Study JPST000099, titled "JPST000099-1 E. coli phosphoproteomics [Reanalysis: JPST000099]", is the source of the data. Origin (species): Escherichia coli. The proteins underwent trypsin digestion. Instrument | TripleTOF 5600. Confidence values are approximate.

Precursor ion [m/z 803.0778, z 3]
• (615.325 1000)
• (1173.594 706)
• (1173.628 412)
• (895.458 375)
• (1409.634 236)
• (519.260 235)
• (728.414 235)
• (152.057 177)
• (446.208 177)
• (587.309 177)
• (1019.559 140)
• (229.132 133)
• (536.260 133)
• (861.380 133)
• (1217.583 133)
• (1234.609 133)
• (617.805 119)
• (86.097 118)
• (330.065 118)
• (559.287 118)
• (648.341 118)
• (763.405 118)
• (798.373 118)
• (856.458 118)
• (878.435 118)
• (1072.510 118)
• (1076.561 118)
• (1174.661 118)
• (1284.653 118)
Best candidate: QPINTLNNPNQPGYQIPSQQR
Posterior probability: 90%
Alternative assignments: none close
PTMs: none | Formula: C103H163N33O34 | Precursor error: +3.1 ppm | Share of listed intensity explained: 59% | Bond coverage: 6 of 20 | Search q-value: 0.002 | Specificity: one end was not made by the enzyme | Order not fixed by the main ion series: Q1-N8, P9-Q11, G13-Y14, P17-R21
Peak labels:
Imm-L/I: 86.097
internal-PGYQI: 559.287
y10(2+): 587.309
y5: 615.325
y6: 728.414
b7-H2O: 763.405
y7: 856.458
b8-NH3: 878.435
b8: 895.458
y9: 1076.561
y10: 1173.594
b11-NH3: 1217.583
b11: 1234.609
y11-NH3: 1284.653